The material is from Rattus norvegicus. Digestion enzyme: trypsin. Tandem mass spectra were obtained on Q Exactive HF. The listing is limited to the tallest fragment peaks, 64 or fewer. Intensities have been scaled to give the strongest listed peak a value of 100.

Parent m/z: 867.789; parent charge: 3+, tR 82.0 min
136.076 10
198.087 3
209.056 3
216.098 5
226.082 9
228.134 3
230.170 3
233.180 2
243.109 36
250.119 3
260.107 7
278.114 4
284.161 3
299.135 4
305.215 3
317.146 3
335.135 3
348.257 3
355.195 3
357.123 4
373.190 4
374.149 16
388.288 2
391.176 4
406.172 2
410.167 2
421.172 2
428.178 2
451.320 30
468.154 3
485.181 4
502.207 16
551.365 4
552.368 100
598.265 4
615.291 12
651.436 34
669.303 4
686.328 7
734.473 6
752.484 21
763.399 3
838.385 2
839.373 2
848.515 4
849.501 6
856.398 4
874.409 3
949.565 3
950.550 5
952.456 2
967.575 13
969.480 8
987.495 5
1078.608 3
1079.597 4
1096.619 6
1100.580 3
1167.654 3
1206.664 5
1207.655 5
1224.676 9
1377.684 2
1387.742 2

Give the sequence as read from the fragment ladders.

The precursor m/z of 867.789 at charge 3+ translates to a neutral mass of 2600.345 Da.

y ladder, read from the C-terminal end, beginning with water plus a proton (19.018):
y1 451.320: +432.302 = K(+304.21)
y2 552.368: +101.048 = T
y3 651.436: +99.068 = V
y4 752.484: +101.048 = T
y6 967.575: +215.091 = a gap that could be N + T, or Q + S
y7 1096.619: +129.044 = E
y8 1167.654: +71.035 = A
y9 1224.676: +57.022 = G
y10 1387.742: +163.066 = Y
Beyond the last y ion, up to the whole peptide (MH+): 1213.61 = residues left unassigned

Stepping through the b ions from the N-terminus, beginning from a proton (1.007):
b2 243.109: +242.102 = a gap that could be N + Q
b3 374.149: +131.040 = M
b4 502.207: +128.058 = Q
b5 615.291: +113.084 = L/I
b6 686.328: +71.037 = A
b8 874.409: +188.081 = a gap that could be G + M, or S + T
b9 987.495: +113.086 = L/I
b10 1100.580: +113.085 = L/I
b12 1377.684: +277.104 = a gap that could be N + Y

The complement of y 1387.742 lies 114.04 from b 1100.580: N

Combined: (242.102 Da)MQLA(188.081 Da)LLNYGAE(215.091 Da)TVTK(tmtpro). These steps give only the mass of each gap. L is written for L/I.

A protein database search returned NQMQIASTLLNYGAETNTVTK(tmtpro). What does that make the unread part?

NQ weighs 242.102, for the gap of 242.102.
ST weighs 188.080, for the gap of 188.081.
TN weighs 215.091, for the gap of 215.091.
Whole peptide: calculated 2600.344 Da, measured 2600.345.

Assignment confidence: 99%
Labelled peaks: 136.076 imm Y; 198.087 int TN-H2O; 216.098 int TN; 226.082 b2-NH3; 228.134 int LN; 243.109 b2; 250.119 int NY-CO; 260.107 int QM; 278.114 int NY; 299.135 int TNT-H2O; 305.215 tag ion; 317.146 int TNT; 335.135 int NYG; 357.123 b3-NH3; 373.190 int MQI; 374.149 b3; 406.172 int NYGA; 421.172 int YGAE; 451.320 y1; 485.181 b4-NH3; 502.207 b4; 552.368 y2; 598.265 b5-NH3; 615.291 b5; 651.436 y3; 669.303 b6-NH3; 686.328 b6; 734.473 y4-H2O; 752.484 y4; 848.515 y5-H2O; 849.501 y5-NH3; 856.398 b8-H2O; 874.409 b8; 949.565 y6-H2O; 950.550 y6-NH3; 967.575 y6; 969.480 b9-H2O; 987.495 b9; 1078.608 y7-H2O; 1079.597 y7-NH3; 1096.619 y7; 1100.580 b10; 1167.654 y8; 1206.664 y9-H2O; 1207.655 y9-NH3; 1224.676 y9; 1377.684 b12; 1387.742 y10